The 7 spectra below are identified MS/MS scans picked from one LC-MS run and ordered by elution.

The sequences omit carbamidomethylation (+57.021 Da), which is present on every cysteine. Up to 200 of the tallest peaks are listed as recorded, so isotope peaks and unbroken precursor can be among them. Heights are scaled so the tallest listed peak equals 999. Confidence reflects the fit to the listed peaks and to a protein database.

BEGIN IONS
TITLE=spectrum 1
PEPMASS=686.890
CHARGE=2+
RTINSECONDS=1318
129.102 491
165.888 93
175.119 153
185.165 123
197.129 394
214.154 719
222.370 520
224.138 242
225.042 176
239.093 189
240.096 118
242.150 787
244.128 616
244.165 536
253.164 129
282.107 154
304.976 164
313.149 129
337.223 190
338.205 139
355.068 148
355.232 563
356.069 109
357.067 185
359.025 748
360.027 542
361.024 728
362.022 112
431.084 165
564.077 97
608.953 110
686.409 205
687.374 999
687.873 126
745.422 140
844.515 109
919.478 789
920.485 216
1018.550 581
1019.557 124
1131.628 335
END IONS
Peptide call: QLLVSSSGTQKPK
Reliability: 0.90
Neutral mass: 1371.765 Da | Residues whose order the peaks leave open: Q1-L2, S7-K11, P12-K13
Labelled peaks: 129.10 y1-18, 214.15 a2, 224.14 b2-18, 242.15 b2, 244.17 y2, 337.22 b3-18, 338.21 b3-17, 355.23 b3, 745.42 y7, 919.48 y9, 920.49 y9 isotope, 1018.55 y10, 1019.56 y10 isotope, 1131.63 y11

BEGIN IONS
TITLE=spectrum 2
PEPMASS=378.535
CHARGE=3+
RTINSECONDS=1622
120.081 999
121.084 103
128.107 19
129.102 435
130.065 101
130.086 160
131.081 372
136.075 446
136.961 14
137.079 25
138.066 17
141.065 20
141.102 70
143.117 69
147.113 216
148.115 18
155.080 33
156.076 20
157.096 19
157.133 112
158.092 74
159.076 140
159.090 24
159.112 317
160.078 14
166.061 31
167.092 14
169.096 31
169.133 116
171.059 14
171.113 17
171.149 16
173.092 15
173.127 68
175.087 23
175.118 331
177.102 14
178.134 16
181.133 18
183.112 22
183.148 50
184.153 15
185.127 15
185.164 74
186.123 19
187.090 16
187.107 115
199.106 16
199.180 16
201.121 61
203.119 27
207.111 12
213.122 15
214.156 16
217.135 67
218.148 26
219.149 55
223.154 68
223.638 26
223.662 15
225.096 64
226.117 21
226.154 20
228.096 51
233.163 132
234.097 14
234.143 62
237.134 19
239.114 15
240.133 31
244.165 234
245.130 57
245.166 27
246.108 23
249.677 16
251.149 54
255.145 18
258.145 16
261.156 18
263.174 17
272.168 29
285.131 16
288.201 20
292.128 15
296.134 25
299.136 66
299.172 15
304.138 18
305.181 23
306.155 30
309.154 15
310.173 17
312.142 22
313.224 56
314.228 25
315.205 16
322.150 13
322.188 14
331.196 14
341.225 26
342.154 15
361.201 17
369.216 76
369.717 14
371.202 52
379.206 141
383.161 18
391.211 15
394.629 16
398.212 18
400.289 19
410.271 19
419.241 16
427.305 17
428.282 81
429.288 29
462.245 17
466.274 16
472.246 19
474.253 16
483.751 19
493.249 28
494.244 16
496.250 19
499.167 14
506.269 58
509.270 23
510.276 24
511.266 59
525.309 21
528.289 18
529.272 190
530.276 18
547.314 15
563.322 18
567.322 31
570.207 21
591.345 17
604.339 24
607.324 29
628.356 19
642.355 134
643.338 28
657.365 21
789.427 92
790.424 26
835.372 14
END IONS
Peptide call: SASVFLGTHSK
Reliability: 0.99
Neutral mass: 1132.583 Da | Residues whose order the peaks leave open: S1-A2
Labelled peaks: 120.08 imm(F), 121.08 imm(F) isotope, 129.10 y1-18, 130.09 y1-17, 131.08 a2, 141.07 b2-18, 147.11 y1, 148.12 y1 isotope, 159.08 b2, 160.08 b2 isotope, 177.10 y3-18^2, 228.10 b3-18, 234.14 y2, 240.13 int. ASV-18, 246.11 b3, 258.15 int. ASV, 296.13 int. GTH, 371.20 y3, 472.25 y4, 494.24 b10^2, 511.27 y5-18, 529.27 y5, 530.28 y5 isotope, 642.36 y6, 789.43 y7, 790.42 y7 isotope

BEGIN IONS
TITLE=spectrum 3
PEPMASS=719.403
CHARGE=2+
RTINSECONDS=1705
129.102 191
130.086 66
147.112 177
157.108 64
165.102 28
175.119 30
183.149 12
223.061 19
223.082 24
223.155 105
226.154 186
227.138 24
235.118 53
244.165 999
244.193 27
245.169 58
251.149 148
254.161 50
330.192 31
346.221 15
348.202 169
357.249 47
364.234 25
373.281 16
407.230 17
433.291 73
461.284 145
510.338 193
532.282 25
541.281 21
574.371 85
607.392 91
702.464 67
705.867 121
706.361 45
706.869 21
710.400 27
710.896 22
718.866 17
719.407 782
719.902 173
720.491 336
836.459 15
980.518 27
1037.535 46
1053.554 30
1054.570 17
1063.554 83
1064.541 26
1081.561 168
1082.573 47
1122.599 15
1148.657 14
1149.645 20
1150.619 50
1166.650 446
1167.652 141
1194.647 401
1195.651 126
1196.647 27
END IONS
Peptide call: RPPPLTSSSGTLPK
Reliability: 0.90
Neutral mass: 1436.791 Da | Residues whose order the peaks leave open: R1-P2, P3-S8, S9-G10
Labelled peaks: 129.10 y1-18, 130.09 y1-17, 147.11 y1, 226.15 y2-18, 227.14 y2-17, 244.17 y2, 245.17 y2 isotope, 254.16 b2, 357.25 y3, 532.28 b11-18^2, 541.28 b11^2, 710.40 parent-18^2, 710.90 parent-18^2 isotope, 719.41 parent^2, 719.90 parent^2 isotope, 836.46 b8, 980.52 b10, 1063.55 b11-18, 1064.54 b11-17, 1081.56 b11, 1082.57 b11 isotope, 1166.65 a12, 1167.65 a12 isotope, 1194.65 b12, 1195.65 b12 isotope, 1196.65 b12 2nd isotope

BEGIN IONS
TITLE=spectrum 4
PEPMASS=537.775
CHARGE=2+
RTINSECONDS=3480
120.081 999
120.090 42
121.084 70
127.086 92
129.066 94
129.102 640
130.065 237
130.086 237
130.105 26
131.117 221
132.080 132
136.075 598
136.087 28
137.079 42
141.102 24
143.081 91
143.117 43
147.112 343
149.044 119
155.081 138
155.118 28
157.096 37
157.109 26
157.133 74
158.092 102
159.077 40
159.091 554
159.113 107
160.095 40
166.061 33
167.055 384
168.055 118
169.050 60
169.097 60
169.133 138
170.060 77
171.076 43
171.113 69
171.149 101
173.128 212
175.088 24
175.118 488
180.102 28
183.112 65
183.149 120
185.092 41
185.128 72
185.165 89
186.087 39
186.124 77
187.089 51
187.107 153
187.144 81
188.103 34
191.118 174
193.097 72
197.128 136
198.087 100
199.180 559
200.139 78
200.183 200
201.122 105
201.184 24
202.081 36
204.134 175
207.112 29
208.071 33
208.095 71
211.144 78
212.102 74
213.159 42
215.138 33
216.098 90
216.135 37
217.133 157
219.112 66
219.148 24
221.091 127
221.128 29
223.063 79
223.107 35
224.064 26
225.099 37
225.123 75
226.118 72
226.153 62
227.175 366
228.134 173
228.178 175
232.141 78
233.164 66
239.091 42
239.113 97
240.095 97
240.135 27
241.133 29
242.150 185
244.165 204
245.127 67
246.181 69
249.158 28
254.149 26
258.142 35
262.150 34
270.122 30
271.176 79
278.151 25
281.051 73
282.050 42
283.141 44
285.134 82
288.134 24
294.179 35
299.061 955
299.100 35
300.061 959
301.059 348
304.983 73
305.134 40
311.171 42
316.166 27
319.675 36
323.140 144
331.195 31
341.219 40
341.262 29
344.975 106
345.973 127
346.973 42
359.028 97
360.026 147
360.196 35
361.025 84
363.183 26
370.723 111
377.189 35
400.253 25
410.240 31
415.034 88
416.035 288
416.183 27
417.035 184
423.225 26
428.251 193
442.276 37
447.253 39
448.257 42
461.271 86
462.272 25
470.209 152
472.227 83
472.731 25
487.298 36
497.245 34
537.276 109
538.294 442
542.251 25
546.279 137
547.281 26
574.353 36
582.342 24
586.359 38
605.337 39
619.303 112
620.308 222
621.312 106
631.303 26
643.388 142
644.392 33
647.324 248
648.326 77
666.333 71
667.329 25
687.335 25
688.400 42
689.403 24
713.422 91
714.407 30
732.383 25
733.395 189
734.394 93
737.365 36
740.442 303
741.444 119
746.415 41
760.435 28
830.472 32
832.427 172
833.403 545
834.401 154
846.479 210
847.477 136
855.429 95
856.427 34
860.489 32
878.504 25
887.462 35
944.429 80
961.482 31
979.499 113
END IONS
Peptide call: LQWTWQGR
Reliability: 0.90
Neutral mass: 1073.535 Da | Residues whose order the peaks leave open: L1-Q2
Labelled peaks: 157.11 y1-18, 158.09 y1-17, 159.09 imm(W), 160.10 imm(W) isotope, 175.12 y1, 225.12 b2-17, 232.14 y2, 242.15 b2, 360.20 y3, 472.23 y7-18^2, 472.73 y7-18^2 isotope, 546.28 y4, 547.28 y4 isotope, 647.32 y5, 648.33 y5 isotope, 833.40 y6, 834.40 y6 isotope, 944.43 y7-17

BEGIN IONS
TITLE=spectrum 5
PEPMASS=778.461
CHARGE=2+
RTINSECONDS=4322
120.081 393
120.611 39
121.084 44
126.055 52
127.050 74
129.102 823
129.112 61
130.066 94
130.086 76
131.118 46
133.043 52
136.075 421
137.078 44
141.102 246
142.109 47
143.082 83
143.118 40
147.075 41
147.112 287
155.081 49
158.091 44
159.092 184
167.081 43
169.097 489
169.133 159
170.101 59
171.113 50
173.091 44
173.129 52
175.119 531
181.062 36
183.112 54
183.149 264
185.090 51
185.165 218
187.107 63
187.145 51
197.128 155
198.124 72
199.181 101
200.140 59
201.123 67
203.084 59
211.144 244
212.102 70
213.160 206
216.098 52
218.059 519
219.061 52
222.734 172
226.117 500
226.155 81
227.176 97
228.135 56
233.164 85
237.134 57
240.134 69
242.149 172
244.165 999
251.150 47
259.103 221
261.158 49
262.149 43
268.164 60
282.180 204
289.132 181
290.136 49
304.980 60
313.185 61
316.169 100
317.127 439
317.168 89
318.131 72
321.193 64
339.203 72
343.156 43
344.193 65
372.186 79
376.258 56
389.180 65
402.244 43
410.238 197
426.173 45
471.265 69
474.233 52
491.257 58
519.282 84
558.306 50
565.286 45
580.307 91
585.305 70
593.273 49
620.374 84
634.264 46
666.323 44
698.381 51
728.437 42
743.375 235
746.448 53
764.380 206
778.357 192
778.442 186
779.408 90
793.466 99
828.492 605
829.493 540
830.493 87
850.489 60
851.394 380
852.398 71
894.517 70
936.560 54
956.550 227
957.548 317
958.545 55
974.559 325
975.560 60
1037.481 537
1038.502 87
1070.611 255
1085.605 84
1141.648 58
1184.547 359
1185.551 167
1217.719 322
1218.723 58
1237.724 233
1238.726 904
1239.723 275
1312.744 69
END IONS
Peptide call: LPQPLAIHTLLDPK
Reliability: 0.90
Neutral mass: 1554.907 Da | Residues whose order the peaks leave open: L1-P2, P4-A6, I7-D12
Labelled peaks: 129.10 y1-18, 130.09 y1-17, 147.11 y1, 183.15 a2, 211.14 b2, 226.16 y2-18, 244.17 y2, 321.19 b3-18, 339.20 b3, 620.37 b6, 936.56 y8, 1217.72 y11, 1218.72 y11 isotope, 1312.74 b12
Apparently also in the isolation window: CGVPAIQPVLSGLSR, 2+, precursor 777.42. Ions: 175.12 y1, 218.06 b2, 262.15 y2, 317.13 b3, 828.49 y8, 956.55 y9, 1237.72 y12

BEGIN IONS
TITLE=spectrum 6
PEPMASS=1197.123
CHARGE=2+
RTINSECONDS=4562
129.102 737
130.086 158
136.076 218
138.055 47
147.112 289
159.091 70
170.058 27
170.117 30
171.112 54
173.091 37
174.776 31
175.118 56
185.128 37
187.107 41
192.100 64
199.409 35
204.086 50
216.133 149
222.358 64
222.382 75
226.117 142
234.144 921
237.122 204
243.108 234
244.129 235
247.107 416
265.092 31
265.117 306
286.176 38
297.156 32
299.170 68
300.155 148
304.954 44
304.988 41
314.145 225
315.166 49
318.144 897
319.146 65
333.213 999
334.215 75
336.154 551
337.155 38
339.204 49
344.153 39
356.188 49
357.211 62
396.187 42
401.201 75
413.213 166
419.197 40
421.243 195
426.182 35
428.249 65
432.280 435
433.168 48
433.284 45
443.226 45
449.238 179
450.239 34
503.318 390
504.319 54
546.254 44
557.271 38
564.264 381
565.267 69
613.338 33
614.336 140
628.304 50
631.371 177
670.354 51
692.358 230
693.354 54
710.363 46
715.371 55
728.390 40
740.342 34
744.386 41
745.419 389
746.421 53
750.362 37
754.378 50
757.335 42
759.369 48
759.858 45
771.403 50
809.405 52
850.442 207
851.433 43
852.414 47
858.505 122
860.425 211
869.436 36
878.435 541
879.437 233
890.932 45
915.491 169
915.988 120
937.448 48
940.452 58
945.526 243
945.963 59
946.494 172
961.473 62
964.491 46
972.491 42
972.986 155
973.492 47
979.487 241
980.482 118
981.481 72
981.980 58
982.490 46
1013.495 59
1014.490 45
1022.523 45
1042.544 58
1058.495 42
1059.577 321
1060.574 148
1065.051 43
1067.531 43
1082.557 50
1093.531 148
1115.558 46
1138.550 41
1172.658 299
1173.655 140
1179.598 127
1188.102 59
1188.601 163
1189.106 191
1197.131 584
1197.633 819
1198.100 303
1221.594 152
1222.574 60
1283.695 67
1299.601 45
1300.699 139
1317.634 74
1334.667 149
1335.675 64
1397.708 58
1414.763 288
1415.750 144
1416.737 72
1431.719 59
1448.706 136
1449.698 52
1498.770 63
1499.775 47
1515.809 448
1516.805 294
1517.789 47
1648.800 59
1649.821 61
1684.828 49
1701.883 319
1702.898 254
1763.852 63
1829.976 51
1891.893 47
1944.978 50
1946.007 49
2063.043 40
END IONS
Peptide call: YTALDKWTNQLNSLNQAVVSK
Reliability: 0.99
Neutral mass: 2392.231 Da | Residues whose order the peaks leave open: Y1-T2
Labelled peaks: 129.10 y1-18, 130.09 y1-17, 136.08 imm(Y), 147.11 y1, 159.09 imm(W), 171.11 int. AV, 173.09 int. TA, 185.13 int. AL, 187.11 int. VS, 216.13 y2-18, 234.14 y2, 237.12 a2, 243.11 int. NQ, 244.13 int. DK, 247.11 b2-18, 265.12 b2, 286.18 int. TAL, 297.16 int. LNS-18, 299.17 int. QAV, 300.16 int. ALD, 314.15 int. NQA, 315.17 int. LNS, 318.14 b3-18, 319.15 b3-18 isotope, 333.21 y3, 334.22 y3 isotope, 336.15 b3, 337.16 b3 isotope, 344.15 int. TNQ, 356.19 int. NQL, 357.21 int. LDK, 401.20 int. TALD, 413.21 int. NQAV, 421.24 a4, 428.25 int. ALDK, 432.28 y4, 433.28 y4 isotope, 443.23 int. QLNS, 449.24 b4, 450.24 b4 isotope, 503.32 y5, 504.32 y5 isotope, 546.25 b5-18, 564.26 b5, 565.27 b5 isotope, 631.37 y6, 692.36 b6, 728.39 y7-17, 745.42 y7, 746.42 y7 isotope, 759.37 b13-18^2, 759.86 b13-17^2, 850.44 a7, 851.43 y15^2, 858.51 y8, 860.43 b7-18, 878.44 b7, 879.44 b7 isotope, 915.49 y16^2, 915.99 y16^2 isotope, 937.45 b16-17^2, 945.53 y9, 945.96 b16^2, 961.47 b8-18, 964.49 y17-17^2, 972.49 b17-18^2, 979.49 b8, 980.48 b8 isotope, 981.48 b8 2nd isotope, 982.49 b8 3rd isotope, 1042.54 y10-17, 1059.58 y10, 1060.57 y10 isotope, 1065.05 y19^2, 1093.53 b9, 1115.56 b20-17^2, 1172.66 y11, 1173.66 y11 isotope, 1188.10 parent-18^2, 1188.60 parent-17^2, 1189.11 parent-17^2 isotope, 1221.59 b10, 1283.70 y12-17, 1300.70 y12, 1317.63 b11-17, 1334.67 b11, 1335.68 b11 isotope, 1414.76 y13, 1448.71 b12, 1449.70 b12 isotope, 1498.77 y14-17, 1499.78 y14-17 isotope, 1515.81 y14, 1516.81 y14 isotope, 1701.88 y15, 1702.90 y15 isotope, 1829.98 y16

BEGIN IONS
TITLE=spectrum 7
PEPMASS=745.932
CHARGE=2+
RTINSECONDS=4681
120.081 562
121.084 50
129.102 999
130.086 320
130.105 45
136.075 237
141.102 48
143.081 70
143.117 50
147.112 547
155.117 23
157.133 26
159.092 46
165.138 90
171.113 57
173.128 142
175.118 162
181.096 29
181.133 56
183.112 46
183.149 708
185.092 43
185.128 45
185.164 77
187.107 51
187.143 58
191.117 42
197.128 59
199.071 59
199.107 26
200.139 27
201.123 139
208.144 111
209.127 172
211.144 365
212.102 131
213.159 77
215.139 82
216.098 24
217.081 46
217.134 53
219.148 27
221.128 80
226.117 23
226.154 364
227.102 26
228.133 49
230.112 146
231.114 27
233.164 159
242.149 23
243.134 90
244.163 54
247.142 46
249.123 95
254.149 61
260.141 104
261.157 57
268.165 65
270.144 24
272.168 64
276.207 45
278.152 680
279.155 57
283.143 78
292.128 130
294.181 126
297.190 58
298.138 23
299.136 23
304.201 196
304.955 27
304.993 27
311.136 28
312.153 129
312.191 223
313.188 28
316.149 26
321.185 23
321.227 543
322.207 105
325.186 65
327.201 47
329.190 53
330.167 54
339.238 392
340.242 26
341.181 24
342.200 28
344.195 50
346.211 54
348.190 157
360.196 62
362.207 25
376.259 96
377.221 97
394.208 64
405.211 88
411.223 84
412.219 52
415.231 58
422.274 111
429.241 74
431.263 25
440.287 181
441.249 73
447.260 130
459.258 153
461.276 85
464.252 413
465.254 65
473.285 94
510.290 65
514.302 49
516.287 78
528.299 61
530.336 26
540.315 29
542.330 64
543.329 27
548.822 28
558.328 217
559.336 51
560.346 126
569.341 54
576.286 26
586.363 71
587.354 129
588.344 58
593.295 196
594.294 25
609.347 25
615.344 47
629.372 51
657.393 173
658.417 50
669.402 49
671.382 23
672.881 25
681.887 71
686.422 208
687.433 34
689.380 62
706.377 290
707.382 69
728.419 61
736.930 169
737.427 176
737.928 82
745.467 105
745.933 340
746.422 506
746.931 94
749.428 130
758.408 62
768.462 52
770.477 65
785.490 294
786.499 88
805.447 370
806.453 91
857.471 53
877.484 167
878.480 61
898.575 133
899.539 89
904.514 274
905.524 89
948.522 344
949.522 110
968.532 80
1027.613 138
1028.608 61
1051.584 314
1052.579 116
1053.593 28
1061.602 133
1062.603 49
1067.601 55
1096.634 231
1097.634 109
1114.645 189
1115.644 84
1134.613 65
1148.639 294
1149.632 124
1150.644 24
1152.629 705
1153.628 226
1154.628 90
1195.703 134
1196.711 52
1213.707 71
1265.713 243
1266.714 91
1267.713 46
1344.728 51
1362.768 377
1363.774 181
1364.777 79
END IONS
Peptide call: KPITFVVLESVMK
Reliability: 0.99
Neutral mass: 1489.849 Da | Residues whose order the peaks leave open: none
Labelled peaks: 120.08 imm(F), 121.08 imm(F) isotope, 129.10 y1-18, 130.09 y1-17, 130.11 y1-18 isotope, 147.11 y1, 183.15 int. PI-28, 185.16 int. VL-28, 187.11 int. SV, 187.14 int. IT-28, 197.13 int. IT-18, 199.07 int. ES-18, 208.14 b2-18, 209.13 b2-17, 211.14 int. PI, 213.16 int. VL, 215.14 int. IT, 217.08 int. ES, 219.15 int. FV-28, 221.13 int. TF-28, 226.15 b2, 231.11 int. VM, 243.13 int. LE, 247.14 int. FV, 249.12 int. TF, 260.14 y2-18, 278.15 y2, 279.16 y2 isotope, 294.18 int. PIT-18, 298.14 int. ESV-18, 312.15 int. LES-18, 312.19 int. PIT, 316.15 int. ESV, 321.23 b3-18, 330.17 int. LES, 339.24 b3, 340.24 b3 isotope, 342.20 int. VLE, 344.20 int. ITF-18, 346.21 int. FVV, 348.19 int. TFV, 360.20 y3-17, 362.21 int. ITF, 377.22 y3, 422.27 b4-18, 440.29 b4, 447.26 int. TFVV, 459.26 int. PITF, 461.28 int. ITFV, 464.25 y4, 465.25 y4 isotope, 548.82 b10-18^2, 558.33 int. PITFV, 559.34 int. PITFV isotope, 569.34 b5-18, 587.35 b5, 593.30 y5, 594.29 y5 isotope, 657.39 int. PITFVV, 672.88 b12^2, 681.89 y12^2, 686.42 b6, 706.38 y6, 707.38 y6 isotope, 736.93 parent-18^2, 737.43 parent-17^2, 737.93 parent-17^2 isotope, 745.93 parent^2, 768.46 b7-17, 785.49 b7, 786.50 b7 isotope, 805.45 y7, 806.45 y7 isotope, 898.58 b8, 904.51 y8, 905.52 y8 isotope, 1027.61 b9, 1028.61 b9 isotope, 1051.58 y9, 1052.58 y9 isotope, 1096.63 b10-18, 1097.63 b10-18 isotope, 1114.65 b10, 1115.64 b10 isotope, 1134.61 y10-18, 1152.63 y10, 1153.63 y10 isotope, 1154.63 y10 2nd isotope, 1195.70 b11-18, 1196.71 b11-18 isotope, 1213.71 b11, 1265.71 y11, 1266.71 y11 isotope, 1267.71 y11 2nd isotope, 1362.77 y12, 1363.77 y12 isotope, 1364.78 y12 2nd isotope

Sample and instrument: The biological source of the sample is Mus musculus. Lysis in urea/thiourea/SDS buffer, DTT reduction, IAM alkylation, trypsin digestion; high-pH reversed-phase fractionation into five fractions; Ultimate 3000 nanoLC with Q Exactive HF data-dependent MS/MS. Conditions of this sample: material: male germ cells; fraction: fraction 5. Protease for the digest: trypsin. The instrument was Q Exactive HF, and the fragmentation method was HCD.